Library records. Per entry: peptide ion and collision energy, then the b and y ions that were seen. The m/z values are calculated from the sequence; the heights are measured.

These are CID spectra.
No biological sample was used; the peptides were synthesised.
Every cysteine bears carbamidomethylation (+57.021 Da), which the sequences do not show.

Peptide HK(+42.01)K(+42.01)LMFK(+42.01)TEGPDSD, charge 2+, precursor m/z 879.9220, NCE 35
308.172 1 b(2)
336.104 1 y(3)
433.157 10 y(4)
445.691 2 y(8)²⁺
478.277 5 b(3)
490.178 35 y(5)
520.292 2 b(7)²⁺
584.745 1 y(10)²⁺
591.361 18 b(4)
619.221 30 y(6)
635.337 3 b(9)²⁺
641.287 2 y(11)²⁺
663.847 8 b(10)²⁺
712.374 7 b(11)²⁺
720.268 73 y(7)
722.402 47 b(5)
769.887 21 b(12)²⁺
811.393 1 y(13)²⁺
813.403 61 b(13)²⁺
869.470 45 b(6)
890.374 18 y(8)
1037.442 32 y(9)
1039.576 99 b(7)
1140.623 59 b(8)
1168.483 18 y(10)
1269.666 100 b(9)
1281.567 8 y(11)
1326.688 33 b(10)

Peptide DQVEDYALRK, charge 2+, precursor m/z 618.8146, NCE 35
244.093 64 b(2)
303.214 13 y(2)
325.703 5 y(5)²⁺
343.161 26 b(3)
383.216 5 y(6)²⁺
416.298 9 y(3)
447.738 6 y(7)²⁺
472.204 13 b(4)
487.335 23 y(4)
497.272 49 y(8)²⁺
545.762 10 b(9)²⁺
561.301 98 y(9)²⁺
587.231 26 b(5)
650.398 100 y(5)
750.294 15 b(6)
765.425 53 y(6)
821.331 5 b(7)
894.468 86 y(7)
934.415 3 b(8)
993.536 54 y(8)
1090.516 13 b(9)

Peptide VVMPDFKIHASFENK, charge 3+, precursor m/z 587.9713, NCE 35
199.144 7 b(2)
261.156 3 y(2)
330.185 3 b(3)
465.760 1 b(8)²⁺
534.289 2 b(9)²⁺
537.267 1 y(4)
542.264 7 b(5)
569.807 4 b(10)²⁺
610.825 6 y(10)²⁺
613.324 4 b(11)²⁺
624.299 2 y(5)
668.338 4 y(11)²⁺
695.336 8 y(6)
716.865 100 y(12)²⁺
751.379 36 b(13)²⁺
782.385 75 y(13)²⁺
808.401 2 b(14)²⁺
817.428 2 b(7)
832.395 14 y(7)

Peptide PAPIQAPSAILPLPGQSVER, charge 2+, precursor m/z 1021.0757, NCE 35
379.234 4 b(4)
490.262 3 y(4)
507.293 6 b(5)
578.330 24 b(6)
675.342 3 y(6)
732.414 2 y(14)²⁺
762.414 3 b(8)
767.933 1 y(15)²⁺
772.395 54 y(7)
831.962 1 y(16)²⁺
833.452 7 b(9)
885.479 3 y(8)
937.031 61 y(18)²⁺
946.536 19 b(10)
972.549 6 y(19)²⁺
982.532 100 y(9)
1059.620 33 b(11)
1095.616 48 y(10)
1156.672 2 b(12)
1208.700 18 y(11)
1269.757 21 b(13)
1279.737 6 y(12)
1366.809 5 b(14)
1463.822 97 y(14)
1534.859 22 y(15)
1551.889 1 b(16)
1662.917 6 y(16)
1867.032 1 b(19)

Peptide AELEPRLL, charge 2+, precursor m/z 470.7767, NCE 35
201.087 42 b(2)
245.186 5 y(2)
314.171 21 b(3)
370.737 37 y(6)²⁺
401.287 2 y(3)
405.229 14 b(7)²⁺
435.258 6 y(7)²⁺
443.214 60 b(4)
498.340 100 y(4)
627.382 41 y(5)
696.367 3 b(6)
740.466 84 y(6)
809.452 5 b(7)

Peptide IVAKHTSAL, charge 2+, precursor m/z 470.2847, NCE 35
203.139 8 y(2)
213.160 28 b(2)
284.197 4 b(3)
290.171 2 y(3)
325.703 2 b(6)²⁺
364.208 34 y(7)²⁺
369.219 6 b(7)²⁺
391.219 21 y(4)
404.737 82 b(8)²⁺
412.292 2 b(4)
413.743 55 y(8)²⁺
528.278 5 y(5)
549.351 2 b(5)
650.398 7 b(6)
656.373 9 y(6)
727.410 100 y(7)
737.430 9 b(7)
808.468 3 b(8)
826.478 6 y(8)

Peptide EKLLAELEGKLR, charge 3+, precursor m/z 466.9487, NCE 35
175.119 3 y(1)
237.163 16 y(4)²⁺
288.203 6 y(2)
358.227 53 y(6)²⁺
371.229 3 b(3)
422.748 22 y(7)²⁺
458.267 28 y(8)²⁺
473.319 25 y(4)
514.809 50 y(9)²⁺
571.351 100 y(10)²⁺
602.362 16 y(5)
684.393 3 b(6)
715.446 6 y(6)

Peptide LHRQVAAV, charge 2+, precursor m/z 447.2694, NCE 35
189.123 5 y(2)
251.150 9 b(2)
260.160 2 y(3)
317.693 6 b(5)²⁺
353.211 37 b(6)²⁺
388.730 100 b(7)²⁺
390.727 15 y(7)²⁺
407.251 2 b(3)
535.310 2 b(4)
634.378 10 b(5)
643.389 13 y(6)
705.415 11 b(6)
776.453 4 b(7)

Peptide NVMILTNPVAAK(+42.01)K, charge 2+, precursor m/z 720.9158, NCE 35
214.119 5 b(2)
317.218 19 y(2)
328.211 2 y(6)²⁺
345.159 28 b(3)
388.255 21 y(3)
458.243 31 b(4)
459.293 32 y(4)
492.298 2 y(9)²⁺
548.840 1 y(10)²⁺
558.361 2 y(5)
571.327 37 b(5)
614.360 37 y(11)²⁺
647.863 4 b(12)²⁺
655.414 77 y(6)
663.894 3 y(12)²⁺
672.375 43 b(6)
769.457 76 y(7)
786.418 23 b(7)
870.504 80 y(8)
883.471 2 b(8)
982.539 18 b(9)
983.588 82 y(9)
1053.576 23 b(10)
1096.672 39 y(10)
1124.613 20 b(11)
1227.713 26 y(11)
1294.719 100 b(12)

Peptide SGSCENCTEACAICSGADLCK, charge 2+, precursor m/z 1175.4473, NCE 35
420.228 8 y(3)
521.166 6 b(5)
535.254 8 y(4)
606.292 4 y(5)
635.209 3 b(6)
663.313 14 y(6)
750.345 27 y(7)
778.331 5 y(14)²⁺
795.240 4 b(7)
896.287 3 b(8)
910.376 100 y(8)
915.368 2 y(16)²⁺
1023.460 36 y(9)
1025.330 16 b(9)
1094.497 50 y(10)
1096.367 14 b(10)
1103.421 5 y(19)²⁺
1131.931 6 y(20)²⁺
1254.528 49 y(11)
1256.398 16 b(11)
1325.565 52 y(12)
1327.435 14 b(12)
1440.519 38 b(13)
1454.607 23 y(13)
1555.655 23 y(14)
1600.549 11 b(14)
1687.582 4 b(15)
1715.686 9 y(15)
1744.603 1 b(16)
1815.640 6 b(17)
1829.729 18 y(16)
1930.667 7 b(18)
1958.771 2 y(17)

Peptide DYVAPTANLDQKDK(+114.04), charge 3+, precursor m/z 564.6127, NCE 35
188.595 2 y(2)²⁺
279.098 28 b(2)
378.166 17 b(3)
449.203 7 b(4)
546.256 2 b(5)
622.318 32 y(10)²⁺
632.336 1 y(4)
657.836 68 y(11)²⁺
658.828 63 b(12)²⁺
707.370 100 y(12)²⁺
747.363 1 y(5)

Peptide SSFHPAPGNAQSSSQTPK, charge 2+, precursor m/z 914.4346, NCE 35
345.213 2 y(3)
459.199 27 b(4)
556.251 4 b(5)
560.304 2 y(5)
591.270 2 b(12)²⁺
601.294 15 y(12)²⁺
627.289 24 b(6)
636.813 2 y(13)²⁺
647.336 2 y(6)
685.339 16 y(14)²⁺
734.368 5 y(7)
753.868 7 y(15)²⁺
792.856 3 b(16)²⁺
827.403 6 y(16)²⁺
841.382 3 b(17)²⁺
862.427 4 y(8)
870.919 3 y(17)²⁺
895.406 4 b(9)
933.464 3 y(9)
966.443 3 b(10)
1047.506 2 y(10)
1094.501 5 b(11)
1104.528 3 y(11)
1181.533 2 b(12)
1201.581 61 y(12)
1268.565 2 b(13)
1272.618 10 y(13)
1355.597 2 b(14)
1369.671 100 y(14)
1483.656 4 b(15)
1584.704 10 b(16)